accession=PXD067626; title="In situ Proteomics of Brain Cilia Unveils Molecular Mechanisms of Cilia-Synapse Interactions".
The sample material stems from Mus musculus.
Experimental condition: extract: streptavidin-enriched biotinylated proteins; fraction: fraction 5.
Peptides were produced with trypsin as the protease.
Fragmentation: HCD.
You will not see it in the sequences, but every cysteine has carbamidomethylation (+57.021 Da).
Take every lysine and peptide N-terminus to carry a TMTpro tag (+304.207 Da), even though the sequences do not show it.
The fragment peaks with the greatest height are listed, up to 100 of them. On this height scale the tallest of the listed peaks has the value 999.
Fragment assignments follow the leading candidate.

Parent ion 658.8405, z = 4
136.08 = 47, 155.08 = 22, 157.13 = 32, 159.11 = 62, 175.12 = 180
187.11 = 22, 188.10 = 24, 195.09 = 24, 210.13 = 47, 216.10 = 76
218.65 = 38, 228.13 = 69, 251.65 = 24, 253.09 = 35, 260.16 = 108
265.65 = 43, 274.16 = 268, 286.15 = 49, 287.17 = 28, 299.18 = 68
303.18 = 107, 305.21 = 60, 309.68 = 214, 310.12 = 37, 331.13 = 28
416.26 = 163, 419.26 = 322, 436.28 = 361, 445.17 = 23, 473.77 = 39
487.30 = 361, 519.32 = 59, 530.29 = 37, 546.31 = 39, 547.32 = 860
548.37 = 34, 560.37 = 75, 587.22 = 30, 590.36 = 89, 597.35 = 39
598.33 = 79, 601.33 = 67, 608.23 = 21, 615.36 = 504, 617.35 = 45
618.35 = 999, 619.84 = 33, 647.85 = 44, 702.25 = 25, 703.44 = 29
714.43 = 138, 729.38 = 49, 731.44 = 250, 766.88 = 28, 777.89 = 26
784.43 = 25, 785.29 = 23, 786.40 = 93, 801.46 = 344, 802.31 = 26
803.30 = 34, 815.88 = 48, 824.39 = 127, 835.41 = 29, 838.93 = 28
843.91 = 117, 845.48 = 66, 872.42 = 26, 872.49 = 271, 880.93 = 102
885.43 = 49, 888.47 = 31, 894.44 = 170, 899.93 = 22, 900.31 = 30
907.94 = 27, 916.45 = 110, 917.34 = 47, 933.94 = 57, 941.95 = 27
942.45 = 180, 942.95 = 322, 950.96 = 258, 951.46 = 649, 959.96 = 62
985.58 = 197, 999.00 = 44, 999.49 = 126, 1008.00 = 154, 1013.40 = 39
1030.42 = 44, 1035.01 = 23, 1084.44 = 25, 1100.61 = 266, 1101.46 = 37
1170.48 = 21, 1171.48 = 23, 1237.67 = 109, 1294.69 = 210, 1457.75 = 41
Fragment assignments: 175.12: y1, 303.18: y2, 416.26: y3, 487.30: y4, 615.36: y5, 714.43: y6, 801.46: y7, 872.49: y8, 985.58: y9, 1100.61: y10, 1237.67: y11, 1294.69: y12, 647.85: y12(2+), 1457.75: y13, 729.38: y13(2+), 786.40: y14(2+), 843.91: y15(2+), 894.44: y16(2+), 951.46: y17(2+), 1008.00: y18(2+), 419.26: b1, 547.32: b2, 618.35: b3, 731.44: b4, 845.48: b5, 766.88: b11(2+), 824.39: b12(2+), 880.93: b13(2+), 916.45: b14(2+), 959.96: b15(2+), 286.15: y2-NH3, 598.33: y5-NH3, 784.43: y7-NH3, 777.89: y14-NH3(2+), 835.41: y15-NH3(2+), 885.43: y16-H2O(2+), 942.45: y17-H2O(2+), 942.95: y17-NH3(2+), 999.00: y18-H2O(2+), 999.49: y18-NH3(2+), 1035.01: y19-NH3(2+), 530.29: b2-NH3, 601.33: b3-NH3, 815.88: b12-NH3(2+), 872.42: b13-NH3(2+), 907.94: b14-NH3(2+), 950.96: b15-H2O(2+), 519.32: a2, 590.36: a3, 703.44: a4, 159.11: internal SV-CO, 187.11: internal SV, 188.10: internal NT-CO, 195.09: internal GH, 216.10: internal NT, 228.13: internal LN, 253.09: internal HD, 310.12: internal GHD, 331.13: internal NTD, 445.17: internal NTDN, 136.08: immonium Y, 305.21: intact tag
Top hit: NQALNTDNYGHDLASVQALQR
Assignment confidence: very strong
Modified residues: only the fixed ones
Chemical formula: C105[13C]7H179N33[15N]2O38
Calculated monoisotopic mass: 2631.3326 Da
Error: +0.1 ppm
Residues whose order the peaks leave open: none